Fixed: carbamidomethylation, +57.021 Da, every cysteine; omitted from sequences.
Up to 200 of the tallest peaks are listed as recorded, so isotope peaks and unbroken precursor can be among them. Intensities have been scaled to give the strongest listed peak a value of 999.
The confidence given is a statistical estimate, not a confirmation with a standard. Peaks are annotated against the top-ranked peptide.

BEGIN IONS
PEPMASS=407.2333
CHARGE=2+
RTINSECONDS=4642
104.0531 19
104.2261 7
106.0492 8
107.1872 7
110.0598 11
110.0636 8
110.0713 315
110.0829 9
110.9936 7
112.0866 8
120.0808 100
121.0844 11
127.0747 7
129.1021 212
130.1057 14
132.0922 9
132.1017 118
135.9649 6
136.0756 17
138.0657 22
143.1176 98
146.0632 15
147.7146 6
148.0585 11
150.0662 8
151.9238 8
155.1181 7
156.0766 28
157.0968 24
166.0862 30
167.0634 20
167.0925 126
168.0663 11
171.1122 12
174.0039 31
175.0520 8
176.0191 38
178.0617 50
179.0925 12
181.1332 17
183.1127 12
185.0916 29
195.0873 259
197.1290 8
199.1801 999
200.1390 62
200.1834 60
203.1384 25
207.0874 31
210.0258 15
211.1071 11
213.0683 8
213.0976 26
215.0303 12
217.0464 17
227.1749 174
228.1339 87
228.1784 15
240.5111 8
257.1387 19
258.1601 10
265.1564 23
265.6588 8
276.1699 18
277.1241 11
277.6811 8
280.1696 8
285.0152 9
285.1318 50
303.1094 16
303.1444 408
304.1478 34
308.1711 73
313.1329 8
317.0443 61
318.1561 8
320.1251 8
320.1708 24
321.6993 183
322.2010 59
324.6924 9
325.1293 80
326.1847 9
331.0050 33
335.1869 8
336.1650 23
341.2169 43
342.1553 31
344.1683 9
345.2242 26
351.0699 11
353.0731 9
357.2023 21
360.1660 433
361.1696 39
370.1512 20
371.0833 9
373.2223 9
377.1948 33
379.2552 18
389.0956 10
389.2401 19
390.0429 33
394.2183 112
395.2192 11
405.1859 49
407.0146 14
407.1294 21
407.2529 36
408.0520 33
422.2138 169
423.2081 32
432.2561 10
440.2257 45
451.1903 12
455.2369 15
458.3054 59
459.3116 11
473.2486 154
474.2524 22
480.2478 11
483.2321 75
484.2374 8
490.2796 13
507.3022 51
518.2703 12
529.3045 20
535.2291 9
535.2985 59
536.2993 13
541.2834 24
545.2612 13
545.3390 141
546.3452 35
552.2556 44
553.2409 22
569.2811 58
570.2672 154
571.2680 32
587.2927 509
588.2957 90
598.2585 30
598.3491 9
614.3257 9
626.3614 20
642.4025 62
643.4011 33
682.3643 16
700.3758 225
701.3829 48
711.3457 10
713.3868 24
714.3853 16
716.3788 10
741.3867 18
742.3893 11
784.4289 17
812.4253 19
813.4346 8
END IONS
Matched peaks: y1 +F = 166.0862, y2 +H = 303.1444, y3 +G = 360.1660, y4 +I = 473.2486, y5 +N = 587.2927, y6 +I = 700.3758, b2 +II = 227.1749, b3 +N = 341.2169, b6++ +IGH = 324.6924, y2-H2O = 285.1318, y3-H2O = 342.1553, y4-H2O = 455.2369, y5-NH3 = 570.2672, a2 = 199.1801, internal IG-CO = 143.1176, internal GH-CO = 167.0925, internal IG = 171.1122, internal GH = 195.0873, internal IN-CO = 200.1390, internal IN = 228.1339, internal IGH = 308.1711, internal NIGH = 422.2138, H immonium = 110.0713, F immonium = 120.0808, F immonium isotope = 121.0844, a2 isotope = 200.1834, b2 isotope = 228.1784, y2 isotope = 304.1478, y3 isotope = 361.1696, y4 isotope = 474.2524, y5-NH3 isotope = 571.2680, y5 isotope = 588.2957, y6 isotope = 701.3829
Suggested sequence: IINIGHF (probable); LINIGHF (outside chance)
Formula: C39H60N10O9
Calculated monoisotopic mass: 812.4545 Da
Intensity explained: 60%
Bonds covered: 6 of 6
Neutral mass: 812.452 Da

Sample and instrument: The sample material stems from Homo sapiens. The sample: material: prefrontal cortex, sarkosyl-insoluble filament extract; clinical group: FTLD-TDP type C; extract: sarkosyl-insoluble, chymotrypsin digest; fraction: 1. Proteins were proteolysed with chymotrypsin. Setup: Q Exactive Plus, HCD.